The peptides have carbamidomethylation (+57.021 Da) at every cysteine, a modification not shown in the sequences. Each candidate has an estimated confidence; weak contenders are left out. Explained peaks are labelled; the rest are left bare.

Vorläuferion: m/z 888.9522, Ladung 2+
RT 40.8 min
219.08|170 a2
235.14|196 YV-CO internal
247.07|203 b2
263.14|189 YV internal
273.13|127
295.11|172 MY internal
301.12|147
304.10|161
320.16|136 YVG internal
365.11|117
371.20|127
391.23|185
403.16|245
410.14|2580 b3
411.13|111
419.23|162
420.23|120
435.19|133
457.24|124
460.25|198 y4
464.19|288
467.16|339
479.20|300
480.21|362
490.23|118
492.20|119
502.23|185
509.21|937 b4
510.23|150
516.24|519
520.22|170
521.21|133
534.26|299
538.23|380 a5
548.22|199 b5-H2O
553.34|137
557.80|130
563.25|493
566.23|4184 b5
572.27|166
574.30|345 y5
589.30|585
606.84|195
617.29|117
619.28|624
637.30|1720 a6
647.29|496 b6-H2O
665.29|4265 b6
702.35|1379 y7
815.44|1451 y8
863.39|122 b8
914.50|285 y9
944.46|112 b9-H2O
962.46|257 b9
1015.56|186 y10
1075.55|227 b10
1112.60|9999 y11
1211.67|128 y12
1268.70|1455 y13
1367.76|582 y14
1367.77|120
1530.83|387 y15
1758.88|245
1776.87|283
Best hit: DMYVGVPTVIGANGVER [99%]
Modifications: none
Error: +1.3 ppm
Explained intensity: 81%
Bonds covered: 11 of 16
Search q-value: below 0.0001
Protein match: Malate dehydrogenase (mdh, Q57AX1)
Position in protein: 268-284
Species: Brucella abortus
Measured neutral mass: 1775.890 Da

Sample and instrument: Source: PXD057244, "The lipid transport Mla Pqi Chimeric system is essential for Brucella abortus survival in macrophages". The origin of the sample is Brucella abortus. Recorded for this sample: material: cell lysate; extract: Strep-tag affinity pull-down of MpcA (MagStrep XT beads). Protease used: trypsin. Run on timsTOF Pro.